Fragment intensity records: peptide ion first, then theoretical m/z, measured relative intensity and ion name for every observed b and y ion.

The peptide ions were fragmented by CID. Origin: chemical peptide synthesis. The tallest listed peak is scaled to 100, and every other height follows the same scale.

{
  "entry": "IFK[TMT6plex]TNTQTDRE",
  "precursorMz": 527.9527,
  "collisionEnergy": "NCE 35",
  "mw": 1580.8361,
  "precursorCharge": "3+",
  "mzs": [661.349, 749.342, 648.295, 520.236, 417.258, 717.899, 309.712, 639.848, 734.883, 618.418, 419.188, 467.782, 304.162, 482.720, 261.160, 360.236, 719.465, 863.385, 432.196, 375.175, 582.335, 833.508, 964.433, 324.651],
  "intensities": [100, 64, 62, 50, 42, 42, 27, 27, 25, 23, 20, 20, 19, 16, 14, 14, 12, 12, 11, 9, 9, 6, 5, 3],
  "label": ["y9^2", "y6", "y5", "y4", "b5^2", "b10^2", "b3^2", "b9^2", "y10^2", "b3", "y3", "b6^2", "y2", "y8^2", "b2", "b4^2", "b4", "y7", "y7^2", "y6^2", "b8^2", "b5", "y8", "y5^2"]
}